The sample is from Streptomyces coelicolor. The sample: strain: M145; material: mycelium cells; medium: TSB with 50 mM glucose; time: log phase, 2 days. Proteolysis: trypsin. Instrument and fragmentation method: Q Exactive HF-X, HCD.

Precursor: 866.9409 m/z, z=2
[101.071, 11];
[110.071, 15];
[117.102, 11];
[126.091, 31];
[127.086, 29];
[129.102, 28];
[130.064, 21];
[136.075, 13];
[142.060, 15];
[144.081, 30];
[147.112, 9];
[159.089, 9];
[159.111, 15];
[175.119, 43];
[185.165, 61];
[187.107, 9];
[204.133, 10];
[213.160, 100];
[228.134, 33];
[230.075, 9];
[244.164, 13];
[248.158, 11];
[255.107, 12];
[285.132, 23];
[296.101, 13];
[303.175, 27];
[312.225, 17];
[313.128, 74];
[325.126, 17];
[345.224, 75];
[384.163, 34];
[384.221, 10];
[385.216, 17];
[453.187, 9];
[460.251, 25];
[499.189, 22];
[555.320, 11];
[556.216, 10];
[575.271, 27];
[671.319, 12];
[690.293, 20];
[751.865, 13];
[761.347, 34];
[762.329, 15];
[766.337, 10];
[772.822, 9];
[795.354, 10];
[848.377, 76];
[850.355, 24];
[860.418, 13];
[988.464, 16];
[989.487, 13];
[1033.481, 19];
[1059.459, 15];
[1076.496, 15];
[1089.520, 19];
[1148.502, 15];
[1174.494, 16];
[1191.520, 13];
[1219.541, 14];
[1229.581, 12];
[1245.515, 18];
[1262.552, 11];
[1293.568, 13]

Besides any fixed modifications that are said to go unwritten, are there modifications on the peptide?
Modified: yes (oxidation on M6, oxidation on M12 and acetylation on K13).

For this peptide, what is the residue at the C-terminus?
Lysine, written K.

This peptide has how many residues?
A total of 16 residues.

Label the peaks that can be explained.
- 147.112: y1 +K
- 248.158: y2 +T
- 385.216: y3 +H
- 555.320: y4 +K(ac)
- 860.418: y7 +TGM(ox)
- 988.464: y9 +GA
- 1089.520: y10 +T
- 1293.568: y12 +GM(ox)
- 213.160: b2 +VI
- 312.225: b3 +V
- 129.102: y1-H2O
- 1219.541: y11-NH3
- 1229.581: y12-CH4SO
- 751.865: y14-H2O++
- 185.165: a2
- 101.071: imm Q
- 110.071: imm H
- 126.091: imm K(ac)-NH3

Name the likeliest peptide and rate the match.
* VIVQGM(ox)TGATGM(ox)K(ac)HTK | almost certain

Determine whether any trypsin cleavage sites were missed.
Count: 0.